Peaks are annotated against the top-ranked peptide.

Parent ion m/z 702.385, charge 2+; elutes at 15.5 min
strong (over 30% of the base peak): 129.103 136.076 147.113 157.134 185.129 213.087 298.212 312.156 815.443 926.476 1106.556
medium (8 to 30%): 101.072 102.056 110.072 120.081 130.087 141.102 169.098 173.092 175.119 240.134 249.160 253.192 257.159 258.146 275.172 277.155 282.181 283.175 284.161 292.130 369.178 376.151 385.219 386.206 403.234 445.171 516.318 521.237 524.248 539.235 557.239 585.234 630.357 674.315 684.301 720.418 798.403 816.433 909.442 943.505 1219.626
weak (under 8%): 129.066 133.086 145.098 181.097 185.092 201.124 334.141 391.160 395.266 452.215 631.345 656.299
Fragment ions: y1 147.113, y2 275.172, y3 403.234, y4 516.318, y5 630.357, y7 815.443, y8 943.505, y9 1106.556, y10 1219.626, b2 185.129, b3 298.212, y1-H2O 129.103, y1-NH3 130.087, y2-H2O 257.159, y2-NH3 258.146, y3-H2O 385.219, y3-NH3 386.206, y7-NH3 798.403, y8-NH3 926.476, a2 157.134, int(IY-CO) 249.160, int(IY) 277.155, int(YQ) 292.130, imm. Q 101.072, imm. Y 136.076
Match: IAIYQNANLQQK, very high
Calculated mass: 1402.7569 Da
Intensity explained: 57%
Precursor neutral mass: 1402.755 Da
Residues the ladder does not order: I1-A2, N6-A7

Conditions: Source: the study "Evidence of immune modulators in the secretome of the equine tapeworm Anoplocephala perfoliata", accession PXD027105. Sample conditions: organism: Anoplocephala perfoliata; material: excretory-secretory products (culture supernatant of adult worms); medium: supplemented DMEM; time: 5 h in vitro maintenance. Proteolysis: trypsin. The data come from Q Exactive HF.